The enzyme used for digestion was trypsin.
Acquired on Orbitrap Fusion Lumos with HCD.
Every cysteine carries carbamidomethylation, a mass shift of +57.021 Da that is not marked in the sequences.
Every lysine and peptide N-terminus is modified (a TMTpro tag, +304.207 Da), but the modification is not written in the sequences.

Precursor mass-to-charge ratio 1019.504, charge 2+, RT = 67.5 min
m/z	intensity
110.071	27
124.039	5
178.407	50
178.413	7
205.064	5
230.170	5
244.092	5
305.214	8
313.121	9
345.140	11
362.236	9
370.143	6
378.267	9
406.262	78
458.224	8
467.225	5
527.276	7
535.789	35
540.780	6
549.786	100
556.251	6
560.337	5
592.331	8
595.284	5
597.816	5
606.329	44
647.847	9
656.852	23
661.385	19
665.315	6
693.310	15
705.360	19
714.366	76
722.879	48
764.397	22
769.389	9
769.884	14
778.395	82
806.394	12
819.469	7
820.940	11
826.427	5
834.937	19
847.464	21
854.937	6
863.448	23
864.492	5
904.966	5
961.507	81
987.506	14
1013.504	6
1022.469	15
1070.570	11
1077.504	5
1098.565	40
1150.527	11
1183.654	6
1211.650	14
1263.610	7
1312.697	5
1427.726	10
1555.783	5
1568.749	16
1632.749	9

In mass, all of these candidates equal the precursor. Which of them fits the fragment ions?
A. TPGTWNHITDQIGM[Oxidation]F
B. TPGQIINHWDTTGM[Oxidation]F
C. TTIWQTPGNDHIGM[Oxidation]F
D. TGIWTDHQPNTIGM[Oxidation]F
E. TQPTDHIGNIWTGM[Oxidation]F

A, namely TPGTWNHITDQIGM[Oxidation]F. Totals of matched b and y ions: 21 for A, 7 for B, 8 for C, 8 for D and 7 for E.

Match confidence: confident, 99%
Peak assignments: [(110.071, "H immonium"), (205.064, "int(GM[Oxidation])"), (244.092, "int(DQ)"), (305.214, "whole tag"), (313.121, "y2"), (345.140, "int(TDQ)"), (370.143, "y3"), (378.267, "a1"), (406.262, "b1"), (458.224, "int(ITDQ)"), (467.225, "int(HITD)"), (540.780, "b7-H2O++"), (549.786, "b7++"), (556.251, "int(PGTWN)"), (560.337, "b3"), (597.816, "b8-NH3++"), (606.329, "b8++"), (647.847, "b9-H2O++"), (656.852, "b9++"), (661.385, "b4"), (693.310, "int(PGTWNH)"), (705.360, "b10-H2O++"), (714.366, "b10++"), (769.389, "b11-H2O++"), (769.884, "b11-NH3++"), (778.395, "b11++"), (819.469, "a5"), (826.427, "b12-NH3++"), (834.937, "b12++"), (847.464, "b5"), (854.937, "b13-NH3++"), (863.448, "b13++"), (961.507, "b6"), (987.506, "p-CH4SO++"), (1013.504, "y9-CH4SO"), (1070.570, "a7"), (1077.504, "y9"), (1098.565, "b7"), (1183.654, "a8"), (1211.650, "b8"), (1312.697, "b9"), (1427.726, "b10"), (1555.783, "b11"), (1568.749, "y14-CH4SO"), (1632.749, "y14")]